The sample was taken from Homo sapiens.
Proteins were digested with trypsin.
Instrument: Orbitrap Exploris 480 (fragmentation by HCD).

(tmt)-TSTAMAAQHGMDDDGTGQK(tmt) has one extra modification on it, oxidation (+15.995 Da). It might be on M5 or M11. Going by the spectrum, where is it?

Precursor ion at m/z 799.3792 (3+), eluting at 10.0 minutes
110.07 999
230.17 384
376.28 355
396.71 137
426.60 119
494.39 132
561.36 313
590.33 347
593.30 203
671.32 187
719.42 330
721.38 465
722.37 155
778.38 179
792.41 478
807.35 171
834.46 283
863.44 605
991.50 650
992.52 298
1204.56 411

Ion evidence (b6 at 792.41, b7 at 863.44 and b8 at 991.50) fits M11, not M5. The site is M11: (tmt)-TSTAMAAQHGM(ox)DDDGTGQK(tmt).

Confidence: very high, 98%
Ions assigned: 110.07 -> immonium H, 230.17 -> cleaved tag, 376.28 -> y1, 561.36 -> y3, 590.33 -> b4, 593.30 -> b10^2, 719.42 -> y5, 721.38 -> b5, 792.41 -> b6, 834.46 -> y6, 863.44 -> b7, 991.50 -> b8, 1204.56 -> y10-CH4SO